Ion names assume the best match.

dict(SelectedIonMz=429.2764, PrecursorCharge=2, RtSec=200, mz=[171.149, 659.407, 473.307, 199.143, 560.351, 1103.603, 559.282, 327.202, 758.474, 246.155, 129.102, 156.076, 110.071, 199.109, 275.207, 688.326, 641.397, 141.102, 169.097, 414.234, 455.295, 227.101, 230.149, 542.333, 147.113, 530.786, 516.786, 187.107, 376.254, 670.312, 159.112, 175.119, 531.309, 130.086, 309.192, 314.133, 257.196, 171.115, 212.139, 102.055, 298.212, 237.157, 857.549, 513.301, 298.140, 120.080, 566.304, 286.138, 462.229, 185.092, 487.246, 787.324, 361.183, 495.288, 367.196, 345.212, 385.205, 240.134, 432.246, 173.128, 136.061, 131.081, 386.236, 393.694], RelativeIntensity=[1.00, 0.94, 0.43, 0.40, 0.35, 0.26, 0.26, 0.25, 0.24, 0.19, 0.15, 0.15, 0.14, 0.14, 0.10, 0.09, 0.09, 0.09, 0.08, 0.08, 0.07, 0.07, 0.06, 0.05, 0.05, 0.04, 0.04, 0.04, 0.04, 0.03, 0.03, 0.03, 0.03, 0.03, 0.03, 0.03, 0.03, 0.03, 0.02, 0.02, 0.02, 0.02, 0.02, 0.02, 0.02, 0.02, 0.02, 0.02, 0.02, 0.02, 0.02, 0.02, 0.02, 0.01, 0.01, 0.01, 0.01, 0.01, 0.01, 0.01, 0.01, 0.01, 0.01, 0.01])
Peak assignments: 147.113 = y1 | 275.207 = y2 | 376.254 = y3 | 473.307 = y4 | 237.157 = y4++ | 659.407 = y6 | 758.474 = y7 | 199.143 = b2 | 298.212 = b3 | 129.102 = y1-H2O | 130.086 = y1-NH3 | 257.196 = y2-H2O | 455.295 = y4-H2O | 542.333 = y5-H2O | 641.397 = y6-H2O | 171.149 = a2 | 857.549 = parent | 159.112 = int VS-CO | 169.097 = int VS-H2O | 185.092 = int SP | 187.107 = int VS | 199.109 = int PT | 212.139 = int TK-H2O | 230.149 = int TK | 286.138 = int SPT | 309.192 = int PTK-H2O | 327.202 = int PTK | 385.205 = int VSPT | 414.234 = int SPTK
Candidate peptides:
  VVVSPTKK (firm, 99%)
Formula: C39H72N10O11
Calculated monoisotopic mass: 856.5382 Da
Precursor mass error: +0.1 ppm
Intensity explained: 68%
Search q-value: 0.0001
Order taken from the database: none

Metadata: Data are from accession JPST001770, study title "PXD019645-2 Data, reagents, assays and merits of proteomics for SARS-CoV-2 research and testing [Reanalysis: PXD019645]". Cleaved with trypsin. Instrument | Orbitrap Fusion Lumos.